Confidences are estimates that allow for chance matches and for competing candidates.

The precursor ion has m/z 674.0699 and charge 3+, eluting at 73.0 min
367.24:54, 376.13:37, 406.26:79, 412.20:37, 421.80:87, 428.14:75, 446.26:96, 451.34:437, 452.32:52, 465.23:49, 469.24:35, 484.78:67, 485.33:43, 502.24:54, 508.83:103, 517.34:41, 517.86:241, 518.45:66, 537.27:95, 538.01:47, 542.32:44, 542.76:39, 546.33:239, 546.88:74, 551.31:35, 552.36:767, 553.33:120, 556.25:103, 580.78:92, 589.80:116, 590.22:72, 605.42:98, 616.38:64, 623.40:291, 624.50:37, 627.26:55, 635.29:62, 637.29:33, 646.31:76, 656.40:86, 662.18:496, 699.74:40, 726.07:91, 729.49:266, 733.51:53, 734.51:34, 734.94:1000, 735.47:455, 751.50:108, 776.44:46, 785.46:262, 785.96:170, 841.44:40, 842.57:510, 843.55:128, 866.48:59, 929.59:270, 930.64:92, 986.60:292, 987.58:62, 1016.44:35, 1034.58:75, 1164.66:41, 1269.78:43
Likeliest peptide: (tmtpro)-TPLIISGPADQATK(tmtpro), probability 99%
Modified residues: a TMTpro tag on the N-terminus and a TMTpro tag on K14; Formula: C78[13C]14H156N18[15N]4O27; Calculated mass: 2019.1861 Da; Precursor error: +0.9 ppm; Bonds covered: 12 of 13; Protein: Protein translocase subunit SecA (secA, A0A291Q9L4); Taxon: Streptomyces formicae
Assignments: b1 (406.26); b5(2+) (421.80); y1 (451.34); y1 13C (452.32); y6(2+) (469.24); b7-H2O(2+) (484.78); y7-H2O(2+) (508.83); y7(2+) (517.86); y8-H2O(2+) (537.27); b8(2+) (542.32); y8(2+) (546.33); y2 (552.36); y2 13C (553.33); y9-H2O(2+) (580.78); y9(2+) (589.80); y3-H2O (605.42); b3 (616.38); y3 (623.40); y3 13C (624.50); y10(2+) (646.31); b12-H2O(2+) (726.07); b4 (729.49); y4-H2O (733.51); b12(2+) (734.94); y4 (751.50); b13-H2O(2+) (776.44); b13(2+) (785.46); b5 (842.57); b5 13C (843.55); y5 (866.48); b6 (929.59); b6 13C (930.64); b7 (986.60); b7 13C (987.58); y7 (1034.58); b10 (1269.78)

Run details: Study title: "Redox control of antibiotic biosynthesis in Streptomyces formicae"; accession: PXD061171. The sample was obtained from Streptomyces formicae. Experimental condition: material: whole-cell biomass; medium: SFM agar; time: 5 days growth. Proteins were proteolysed with trypsin. Fragment spectra were generated by CID and measured on Orbitrap Eclipse. Fragment masses are of low resolution, good to about 0.5 m/z.